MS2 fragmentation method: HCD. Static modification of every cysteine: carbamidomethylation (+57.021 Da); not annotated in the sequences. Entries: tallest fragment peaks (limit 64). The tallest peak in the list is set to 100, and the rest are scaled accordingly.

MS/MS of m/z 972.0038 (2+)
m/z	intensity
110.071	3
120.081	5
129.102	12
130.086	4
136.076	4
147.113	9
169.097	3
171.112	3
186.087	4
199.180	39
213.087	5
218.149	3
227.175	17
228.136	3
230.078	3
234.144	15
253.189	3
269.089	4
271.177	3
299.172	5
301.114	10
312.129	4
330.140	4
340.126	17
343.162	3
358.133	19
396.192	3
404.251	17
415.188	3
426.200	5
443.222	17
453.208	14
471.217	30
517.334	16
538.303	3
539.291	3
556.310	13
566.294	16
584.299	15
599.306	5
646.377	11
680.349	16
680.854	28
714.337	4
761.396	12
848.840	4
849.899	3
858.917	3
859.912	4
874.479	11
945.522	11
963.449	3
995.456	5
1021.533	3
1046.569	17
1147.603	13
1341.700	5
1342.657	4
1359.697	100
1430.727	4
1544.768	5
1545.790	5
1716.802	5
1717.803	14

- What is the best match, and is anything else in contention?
  IIGN(+0.98)GGAPDTTALDELGLSK [99%]

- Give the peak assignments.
  129.102 [y1-H2O], 130.086 [y1-NH3], 147.113 [y1], 169.097 [int(AP)], 171.112 [int(IG)], 186.087 [int(GGA)], 199.180 [a2], 213.087 [int(PD)], 227.175 [b2], 230.078 [int(GN(+0.98)G)], 234.144 [y2], 301.114 [int(N(+0.98)GGA)], 343.162 [int(IGN(+0.98)G)], 404.251 [y4], 517.334 [y5], 556.310 [a7], 566.294 [b7-H2O], 584.299 [b7], 646.377 [y6], 680.349 [y13(2+)], 761.396 [y7], 849.899 [y18-H2O(2+)], 858.917 [y18(2+)], 874.479 [y8], 945.522 [y9], 1046.569 [y10], 1147.603 [y11], 1341.700 [y13-H2O], 1342.657 [y13-NH3], 1359.697 [y13], 1430.727 [y14], 1544.768 [y16], 1716.802 [y18]

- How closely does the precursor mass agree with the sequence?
  That is an error of +1.8 ppm, since the calculated m/z is 972.0020.

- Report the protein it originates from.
  Carbamoyl-phosphate synthase [ammonia], mitochondrial (CPS1, P31327), residues 100 to 119.